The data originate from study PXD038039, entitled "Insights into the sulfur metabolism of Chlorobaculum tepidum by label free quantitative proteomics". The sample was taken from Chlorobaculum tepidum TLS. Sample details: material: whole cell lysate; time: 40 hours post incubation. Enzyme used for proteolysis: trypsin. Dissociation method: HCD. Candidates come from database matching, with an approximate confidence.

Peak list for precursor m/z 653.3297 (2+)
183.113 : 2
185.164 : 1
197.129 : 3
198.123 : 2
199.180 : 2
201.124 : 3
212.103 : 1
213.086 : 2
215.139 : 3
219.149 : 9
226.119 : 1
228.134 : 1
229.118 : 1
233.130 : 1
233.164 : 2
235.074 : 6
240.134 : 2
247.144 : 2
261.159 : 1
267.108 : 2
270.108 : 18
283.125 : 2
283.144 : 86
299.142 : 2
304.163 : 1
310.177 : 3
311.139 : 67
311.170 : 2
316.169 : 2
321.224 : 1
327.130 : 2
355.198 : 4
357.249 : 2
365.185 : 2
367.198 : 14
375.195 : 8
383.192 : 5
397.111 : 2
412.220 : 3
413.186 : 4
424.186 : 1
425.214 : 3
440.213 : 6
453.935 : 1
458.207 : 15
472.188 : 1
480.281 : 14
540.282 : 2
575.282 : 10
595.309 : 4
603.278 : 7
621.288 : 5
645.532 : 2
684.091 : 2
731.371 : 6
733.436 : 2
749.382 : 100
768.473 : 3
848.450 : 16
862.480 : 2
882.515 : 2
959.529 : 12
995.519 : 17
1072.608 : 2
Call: FYFVPGDLGYK (confidence 99%)
PTMs: none; Backbone bonds with an ion: 7 of 10; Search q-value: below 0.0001; From protein: Carbon-nitrogen hydrolase family protein (CT1510, Q8KCB4); Precursor neutral mass: 1304.645 Da; Order taken from the database: F1-Y2, P5-G6, Y10-K11
Identified fragments: 310.18 -> y2; 367.20 -> y3; 480.28 -> y4; 595.31 -> y5; 749.38 -> y7; 375.20 -> y7^2; 848.45 -> y8; 995.52 -> y9; 311.14 -> b2; 458.21 -> b3; 731.37 -> y7-H2O; 283.14 -> a2; 197.13 -> int VP; 201.12 -> int DL-CO; 219.15 -> int FV-CO; 229.12 -> int DL; 247.14 -> int FV; 270.11 -> int PGD; 383.19 -> int PGDL; 440.21 -> int PGDLG; 603.28 -> int PGDLGY